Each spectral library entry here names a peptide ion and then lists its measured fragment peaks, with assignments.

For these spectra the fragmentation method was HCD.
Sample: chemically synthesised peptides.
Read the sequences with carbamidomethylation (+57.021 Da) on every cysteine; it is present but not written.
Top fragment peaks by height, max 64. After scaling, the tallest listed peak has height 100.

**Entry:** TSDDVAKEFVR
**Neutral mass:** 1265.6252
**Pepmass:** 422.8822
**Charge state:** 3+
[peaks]
116.071 (5.3)
120.081 (1.1) <imm F>
129.103 (11.7)
143.082 (5.5)
145.061 (1.6)
157.061 (1.1)
161.092 (20.7) <a2>
171.077 (2.3) <b2-H2O>
175.072 (1.5) <SD-CO internal>
175.119 (8.3) <y1>
187.108 (3.4) <DV-CO internal>
189.087 (11.1) <b2>
199.181 (1.9)
200.140 (4.0) <AK internal>
203.066 (4.0) <SD internal>
215.103 (1.9) <DV internal>
231.061 (3.8) <DD internal>
274.188 (3.3) <y2>
286.104 (1.5) <b3-H2O>
300.083 (1.1) <SDD-H2O internal>
302.135 (1.3)
318.093 (17.1) <SDD internal>
330.130 (5.8) <DDV internal>
331.188 (1.6) <y5-NH3(2+)>
339.701 (6.3) <y5(2+)>
371.158 (1.2)
375.219 (10.8) <y6(2+)>
389.167 (3.5)
401.176 (1.4)
402.204 (9.4)
410.875 (1.5)
416.879 (2.9) <prec-H2O(3+)>
417.162 (3.6) <SDDV internal>
419.141 (2.1) <b4>
421.256 (12.4) <y3>
424.753 (17.7) <y7(2+)>
473.757 (1.4) <y8-NH3(2+)>
482.267 (24.2) <y8(2+)>
488.200 (2.0)
530.775 (3.2) <y9-H2O(2+)>
531.272 (3.6) <y9-NH3(2+)>
532.284 (1.8) <y4-H2O>
537.314 (1.1)
539.781 (55.8) <y9(2+)>
550.299 (25.7) <y4>
574.292 (8.8) <y10-H2O(2+)>
583.296 (100.0) <y10(2+)>
588.289 (4.4)
618.310 (1.9)
678.394 (15.6) <y5>
732.404 (1.2) <y6-NH3>
749.431 (22.7) <y6>
848.501 (2.5) <y7>
963.526 (1.8) <y8>
END
Certainty: 99%

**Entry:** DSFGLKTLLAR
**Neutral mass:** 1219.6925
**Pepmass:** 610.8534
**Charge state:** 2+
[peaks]
120.081 (55.5) <imm F>
129.102 (23.2)
143.118 (2.1)
158.093 (3.6) <y1-NH3>
175.072 (11.8) <a2>
175.119 (24.6) <y1>
203.066 (13.8) <b2>
205.097 (4.2) <FG internal>
207.113 (5.5) <SF-CO internal>
229.130 (4.8) <y2-NH3>
235.108 (3.6) <SF internal>
242.186 (5.4) <LK internal>
246.156 (9.9) <y2>
290.114 (4.5)
292.129 (6.1) <SFG internal>
299.205 (2.1) <GLK internal>
304.130 (3.3)
318.180 (2.1) <FGL internal>
320.124 (7.8)
332.124 (20.5) <b3-H2O>
342.212 (2.1) <y3-NH3>
342.725 (2.1) <y6-NH3(2+)>
350.135 (9.5) <b3>
351.237 (10.3) <y6(2+)>
359.241 (12.5) <y3>
379.162 (2.5) <a4>
389.145 (7.8) <b4-H2O>
390.133 (2.2)
407.156 (51.9) <b4>
407.779 (4.6) <y7(2+)>
418.195 (2.2)
427.284 (2.9) <y8-H2O(2+)>
436.290 (35.1) <y8(2+)>
472.324 (19.9) <y4>
474.234 (2.8)
475.221 (3.6)
492.245 (10.1) <a5>
500.817 (3.1) <y9-H2O(2+)>
502.234 (3.6) <b5-H2O>
509.824 (71.8) <y9(2+)>
514.811 (2.3)
520.240 (8.6) <b5>
527.362 (2.1)
544.331 (3.6) <y10-H2O(2+)>
553.340 (56.0) <y10(2+)>
555.359 (3.5) <y5-H2O>
556.348 (2.1) <y5-NH3>
558.330 (2.5)
573.372 (95.0) <y5>
592.842 (2.8)
593.343 (4.4)
601.849 (37.0) <prec-H2O(2+)>
602.841 (6.3)
684.445 (4.6) <y6-NH3>
701.467 (100.0) <y6>
712.405 (2.1)
731.379 (1.9) <b7-H2O>
749.384 (5.7) <b7>
814.551 (24.4) <y7>
854.550 (4.4) <y8-NH3>
862.467 (2.7) <b8>
871.573 (68.8) <y8>
975.557 (2.1) <b9>
1018.643 (12.3) <y9>
END
Certainty: 99%

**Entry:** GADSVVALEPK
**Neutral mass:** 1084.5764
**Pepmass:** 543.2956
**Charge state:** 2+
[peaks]
129.066 (29.7) <b2>
129.102 (8.4) <y1-H2O>
130.087 (2.4) <y1-NH3>
147.113 (9.2) <y1>
155.118 (2.9)
159.113 (5.3) <SV-CO internal>
171.113 (5.5) <VA internal>
172.108 (2.2)
175.072 (3.9) <DS-CO internal>
183.113 (5.0)
185.056 (2.6) <DS-H2O internal>
185.129 (4.9) <AL internal>
187.072 (2.9) <AD internal>
187.108 (4.0) <SV internal>
199.144 (2.2) <VV internal>
203.067 (9.1) <DS internal>
209.092 (6.8)
226.155 (12.8) <y2-H2O>
239.176 (2.4)
242.150 (6.3)
243.134 (5.0) <LE internal>
244.093 (14.8) <b3>
244.166 (100.0) <y2>
256.093 (2.8) <ADS-H2O internal>
256.130 (3.4)
257.161 (3.0)
258.145 (5.5)
269.187 (3.5)
270.181 (3.7) <VVA internal>
274.104 (2.2) <ADS internal>
275.172 (3.4)
284.124 (9.8) <DSV-H2O internal>
284.197 (9.0) <VAL internal>
286.104 (3.1)
286.177 (3.0) <SVV internal>
298.140 (7.1)
302.134 (4.8) <DSV internal>
303.131 (2.1) <a4>
313.115 (17.7) <b4-H2O>
314.171 (4.0) <ALE internal>
331.125 (9.3) <b4>
341.145 (2.2)
353.219 (2.4)
355.198 (29.9) <y3-H2O>
357.214 (3.5) <SVVA internal>
367.161 (5.0)
373.211 (6.0) <y3>
384.188 (9.5)
385.175 (4.1)
385.245 (2.7)
388.256 (5.1)
395.156 (3.6)
401.203 (2.5) <DSVV internal>
402.200 (4.7) <a5>
412.182 (5.2) <b5-H2O>
413.240 (6.3) <y8-NH3(2+)>
430.193 (2.7) <b5>
472.240 (3.1)
486.295 (7.2) <y4>
557.330 (19.2) <y5>
656.399 (30.1) <y6>
755.468 (5.1) <y7>
842.500 (3.8) <y8>
957.527 (3.2) <y9>
END
Certainty: 99%

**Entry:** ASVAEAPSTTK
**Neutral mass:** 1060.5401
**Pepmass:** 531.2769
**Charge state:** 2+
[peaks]
131.082 (4.8) <a2>
143.118 (4.6) <VA-CO internal>
147.113 (1.3) <y1>
159.077 (12.6) <b2>
159.113 (4.2) <SV-CO internal>
171.113 (11.1) <VA internal>
187.108 (4.7) <SV internal>
195.113 (1.3)
212.139 (2.2)
213.123 (1.8)
230.150 (1.7) <a3>
240.134 (51.8) <b3-H2O>
248.160 (2.1) <y2>
258.145 (24.8) <b3>
272.124 (4.0) <AEA internal>
284.160 (1.1)
286.140 (1.1) <PST internal>
300.155 (3.5) <VAE internal>
301.187 (4.3) <a4>
311.172 (2.5) <b4-H2O>
329.182 (14.2) <b4>
341.144 (1.8)
349.209 (1.7) <y3>
358.184 (1.0) <y7-H2O(2+)>
369.177 (3.3) <AEAP internal>
371.193 (2.2) <VAEA internal>
387.188 (2.2) <SVAE internal>
402.709 (3.5) <y8(2+)>
413.203 (1.6)
422.204 (1.1)
430.234 (1.9)
436.240 (1.7) <y4>
440.214 (7.7) <b5-H2O>
443.237 (1.3) <y9-H2O(2+)>
452.243 (14.9) <y9(2+)>
458.224 (5.2) <b5>
495.759 (2.1) <y10(2+)>
500.752 (1.3)
501.262 (1.4)
511.251 (3.4) <b6-H2O>
513.268 (1.0)
515.282 (1.6) <y5-H2O>
522.273 (4.7) <prec-H2O(2+)>
529.261 (2.4) <b6>
533.293 (38.9) <y5>
586.321 (1.6) <y6-H2O>
604.330 (43.0) <y6>
715.363 (5.1) <y7-H2O>
733.372 (64.9) <y7>
786.398 (2.2) <y8-H2O>
804.409 (100.0) <y8>
903.478 (13.1) <y9>
990.507 (1.4) <y10>
END
Certainty: 99%

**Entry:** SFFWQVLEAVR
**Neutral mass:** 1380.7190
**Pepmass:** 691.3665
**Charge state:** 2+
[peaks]
120.081 (33.1) <imm F>
159.092 (15.9) <imm W>
170.060 (1.5)
175.087 (6.3)
175.119 (18.2) <y1>
187.086 (1.9)
204.113 (1.3)
207.113 (54.0) <a2>
235.108 (64.2) <b2>
274.187 (8.0) <y2>
295.142 (1.3) <FF internal>
298.119 (3.5)
306.160 (17.0) <FW-CO internal>
315.145 (13.0) <WQ internal>
334.155 (26.0) <FW internal>
337.155 (9.1)
345.224 (20.2) <y3>
351.181 (1.3)
364.166 (2.0) <b3-H2O>
382.176 (43.9) <b3>
398.738 (3.0) <y7-H2O(2+)>
407.742 (1.6) <y7(2+)>
414.214 (2.7) <WQV internal>
456.255 (1.3) <y4-H2O>
462.213 (14.1) <FWQ internal>
474.267 (33.2) <y4>
483.756 (8.2)
492.271 (5.6) <y8-NH3(2+)>
500.783 (13.5) <y8(2+)>
523.235 (2.9)
540.260 (6.8) <a4>
550.246 (2.6) <b4-H2O>
561.282 (4.8) <FWQV internal>
565.804 (4.3) <y9-NH3(2+)>
568.256 (13.7) <b4>
574.317 (12.5) <y9(2+)>
585.286 (1.7)
587.351 (66.3) <y5>
590.837 (1.4)
592.277 (1.4)
609.288 (1.2)
653.346 (1.3)
668.307 (1.3)
674.360 (1.8)
678.305 (3.8) <b5-H2O>
679.296 (2.9)
682.361 (2.5) <prec-H2O(2+)>
682.862 (3.6) <prec-H2O(2+) iso1>
686.420 (78.6) <y6>
696.312 (6.2) <b5>
750.364 (1.3)
767.397 (1.4)
777.374 (3.5) <b6-H2O>
778.366 (3.7)
795.381 (8.0) <b6>
796.467 (2.8) <y7-H2O>
797.453 (11.2) <y7-NH3>
814.478 (100.0) <y7>
908.472 (2.2) <b7>
965.518 (1.3)
983.537 (2.1) <y8-NH3>
1000.558 (72.1) <y8>
1108.544 (1.2) <b9>
1147.626 (31.7) <y9>
END
Certainty: 99%

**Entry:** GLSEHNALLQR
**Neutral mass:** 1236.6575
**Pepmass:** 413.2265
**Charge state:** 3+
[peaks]
110.071 (39.2) <imm H>
120.081 (9.0)
129.102 (10.5)
130.087 (7.8)
139.098 (6.8)
143.118 (100.0) <a2>
147.113 (11.1)
157.134 (3.5)
171.113 (12.7) <b2>
173.129 (4.1)
175.119 (20.6) <y1>
189.087 (7.2)
212.103 (6.3)
230.625 (5.3)
239.137 (5.8)
240.135 (4.0) <b3-H2O>
249.098 (5.0) <EH-H2O internal>
252.109 (12.2) <HN internal>
253.135 (15.3)
258.145 (12.8) <b3>
266.173 (6.1)
267.109 (4.6) <EH internal>
276.155 (9.9)
277.139 (4.8)
286.151 (7.5) <y2-NH3>
294.167 (22.3)
303.177 (16.9) <y2>
304.155 (5.4)
312.671 (8.6)
318.119 (4.2)
326.669 (13.6)
336.130 (12.1) <SEH-H2O internal>
354.140 (14.2) <SEH internal>
359.171 (3.5)
360.701 (5.8)
369.214 (4.7)
375.226 (10.0)
383.211 (5.8)
399.237 (4.0) <y3-NH3>
416.262 (42.9) <y3>
417.733 (9.6) <y7-NH3(2+)>
426.246 (48.7) <y7(2+)>
427.242 (6.7)
468.183 (7.9) <SEHN internal>
474.293 (10.5)
481.762 (3.7) <y8-H2O(2+)>
496.250 (4.7)
505.263 (8.4)
507.760 (3.6)
525.772 (5.6) <y9-NH3(2+)>
529.346 (23.3) <y4>
534.284 (19.3) <y9(2+)>
539.217 (9.1)
587.377 (4.0)
600.383 (30.4) <y5>
624.328 (4.4)
652.326 (11.5)
697.400 (6.5) <y6-NH3>
709.327 (4.7) <b7>
714.426 (53.2) <y6>
725.396 (4.0)
765.412 (6.8)
851.484 (8.7) <y7>
864.483 (3.6)
END
Certainty: 99%